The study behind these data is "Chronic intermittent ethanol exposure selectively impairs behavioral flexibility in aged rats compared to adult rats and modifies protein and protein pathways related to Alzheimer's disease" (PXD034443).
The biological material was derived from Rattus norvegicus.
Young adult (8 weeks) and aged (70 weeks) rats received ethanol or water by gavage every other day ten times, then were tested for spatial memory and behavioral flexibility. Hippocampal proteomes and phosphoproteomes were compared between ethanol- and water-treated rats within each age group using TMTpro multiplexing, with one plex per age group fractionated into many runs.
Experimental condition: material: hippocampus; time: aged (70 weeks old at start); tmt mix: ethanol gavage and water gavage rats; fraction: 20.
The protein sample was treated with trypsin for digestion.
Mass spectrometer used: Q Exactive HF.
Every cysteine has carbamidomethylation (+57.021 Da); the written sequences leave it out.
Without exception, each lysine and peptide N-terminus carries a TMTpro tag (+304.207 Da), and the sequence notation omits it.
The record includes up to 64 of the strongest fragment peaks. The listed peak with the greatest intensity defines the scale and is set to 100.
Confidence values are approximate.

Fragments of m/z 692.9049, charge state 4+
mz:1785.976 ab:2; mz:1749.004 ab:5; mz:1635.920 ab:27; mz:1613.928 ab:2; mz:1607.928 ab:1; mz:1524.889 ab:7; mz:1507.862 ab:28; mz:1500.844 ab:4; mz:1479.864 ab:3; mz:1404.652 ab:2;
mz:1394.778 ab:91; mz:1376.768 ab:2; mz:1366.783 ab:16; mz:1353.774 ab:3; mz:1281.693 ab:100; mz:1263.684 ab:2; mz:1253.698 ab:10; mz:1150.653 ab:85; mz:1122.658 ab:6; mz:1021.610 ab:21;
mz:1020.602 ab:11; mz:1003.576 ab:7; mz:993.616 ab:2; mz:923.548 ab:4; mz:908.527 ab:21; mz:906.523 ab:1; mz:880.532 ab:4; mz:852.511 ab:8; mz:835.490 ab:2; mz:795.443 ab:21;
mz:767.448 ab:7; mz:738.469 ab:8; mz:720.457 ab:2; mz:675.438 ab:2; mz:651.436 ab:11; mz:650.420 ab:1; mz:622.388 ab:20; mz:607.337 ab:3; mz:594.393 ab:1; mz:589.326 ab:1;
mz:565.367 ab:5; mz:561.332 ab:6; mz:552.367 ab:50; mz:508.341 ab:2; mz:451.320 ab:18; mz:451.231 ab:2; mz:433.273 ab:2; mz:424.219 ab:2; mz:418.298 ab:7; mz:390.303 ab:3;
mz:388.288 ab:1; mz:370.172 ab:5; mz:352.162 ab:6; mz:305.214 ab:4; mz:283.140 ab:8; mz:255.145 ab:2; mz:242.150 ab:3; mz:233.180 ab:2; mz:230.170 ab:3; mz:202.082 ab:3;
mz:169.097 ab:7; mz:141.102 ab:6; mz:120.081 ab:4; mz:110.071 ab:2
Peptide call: QQPHLLEMLIQLPANSVTK (near certain)
Modified residues: only the fixed ones
Theoretical neutral mass: 2767.5916 Da
Precursor error: -0.4 ppm
Intensity explained: 88%
Source protein: Phosphatidylinositol glycan anchor biosynthesis, class T (Pigt, A0A8I6GIH3)
Residues: 470-488
Taxon: Rattus norvegicus
Ions assigned: y1 451.320, y2 552.367, y3 651.436, y4 738.469, y5 852.511, y6 923.548, y7 1020.602, b1 433.273, b2 561.332, b4 795.443, b5 908.527, b6 1021.610, b7 1150.653, b8 1281.693, b9 1394.778, b10 1507.862, b11 1635.920, b12 1749.004, y4-H2O 720.457, y5-NH3 835.490, y6-NH3 906.523, y7-NH3 1003.576, b8-H2O 1263.684, b9-H2O 1376.768, a4 767.448, a5 880.532, a6 993.616, a7 1122.658, a8 1253.698, a9 1366.783, a10 1479.864, a11 1607.928, PA-CO internal 141.102, PA internal 169.097, NS internal 202.082, IQ internal 242.150, PAN internal 283.140, PANS internal 370.172, immonium H 110.071, whole tag 305.214